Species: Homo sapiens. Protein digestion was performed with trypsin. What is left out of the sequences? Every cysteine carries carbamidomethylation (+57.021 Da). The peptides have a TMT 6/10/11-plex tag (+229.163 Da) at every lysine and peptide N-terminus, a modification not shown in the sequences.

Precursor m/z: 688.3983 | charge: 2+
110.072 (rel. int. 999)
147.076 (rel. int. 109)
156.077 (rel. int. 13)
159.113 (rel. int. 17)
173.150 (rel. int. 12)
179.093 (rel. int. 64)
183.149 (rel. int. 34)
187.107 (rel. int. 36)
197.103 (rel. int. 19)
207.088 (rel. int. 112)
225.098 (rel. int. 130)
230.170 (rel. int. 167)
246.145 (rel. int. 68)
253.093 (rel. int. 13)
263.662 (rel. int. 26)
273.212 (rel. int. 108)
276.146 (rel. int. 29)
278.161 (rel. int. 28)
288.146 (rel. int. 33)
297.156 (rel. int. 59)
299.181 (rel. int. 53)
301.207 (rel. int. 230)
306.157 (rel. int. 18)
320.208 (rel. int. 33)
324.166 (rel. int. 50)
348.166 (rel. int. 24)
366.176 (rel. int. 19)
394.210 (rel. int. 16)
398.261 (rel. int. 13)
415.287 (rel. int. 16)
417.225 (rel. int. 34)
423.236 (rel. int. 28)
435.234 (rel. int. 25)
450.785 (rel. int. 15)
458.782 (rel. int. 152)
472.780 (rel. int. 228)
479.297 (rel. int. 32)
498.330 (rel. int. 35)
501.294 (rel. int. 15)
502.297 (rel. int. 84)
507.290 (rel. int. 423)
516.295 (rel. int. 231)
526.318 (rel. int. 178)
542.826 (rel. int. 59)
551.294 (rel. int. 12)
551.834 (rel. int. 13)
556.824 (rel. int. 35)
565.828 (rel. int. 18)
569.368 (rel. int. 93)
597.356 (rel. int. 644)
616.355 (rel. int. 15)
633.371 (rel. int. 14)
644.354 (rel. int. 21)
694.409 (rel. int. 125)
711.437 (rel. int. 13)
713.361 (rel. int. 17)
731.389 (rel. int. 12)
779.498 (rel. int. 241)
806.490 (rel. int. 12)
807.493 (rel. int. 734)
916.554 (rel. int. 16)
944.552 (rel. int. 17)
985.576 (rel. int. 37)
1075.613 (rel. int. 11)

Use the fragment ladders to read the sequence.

Precursor m/z = 688.3983, charge = 2+, neutral mass = 1374.782 Da.

b-ion series, N-terminus onward, starting at 1.007 (a proton):
b1 301.207: +300.200 = A with the terminal +229.16
b2 398.261: +97.054 = P
b3 526.318: +128.057 = Q
b4 597.356: +71.038 = A
b5 694.409: +97.053 = P
b6 807.493: +113.084 = L/I
b7 944.552: +137.059 = H
Remainder from the last b ion to MH+ minus water: 413.23 = a stretch that the mass alone does not identify

What the steps support is APQAPLH<413.23>; they leave the rest open. L is written for L/I.

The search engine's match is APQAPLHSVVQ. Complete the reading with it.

413.23 Da is SVVQ, whose residues add up to 413.227.
Total: 1374.782 Da calculated, 1374.782 Da from the precursor.

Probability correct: 99%
Peak assignments: 110.07 = immonium H; 807.49 = b6; 597.36 = b4; 507.29 = b8-18^2+; 779.50 = a6; 516.30 = b8^2+; 301.21 = b1; 472.78 = b7^2+; 526.32 = b3; 230.17 = whole tag; 225.10 = internal HS; 694.41 = b5; 207.09 = internal HS-18; 147.08 = y1; 273.21 = a1; 246.15 = y2; 297.16 = internal PQA; 324.17 = internal HSV; 187.11 = internal SV; 556.82 = b9-18^2+; 417.23 = y8-17^2+; 423.24 = internal HSVV; 435.23 = internal PLHS; 644.35 = internal PQAPLH; 197.10 = internal HS-28; 565.83 = b9^2+; 306.16 = internal HSV-18; 159.11 = internal SV-28; 944.55 = b7; 394.21 = internal PQAP; 916.55 = a7; 633.37 = internal PLHSVV; 398.26 = b2; 551.29 = y5-18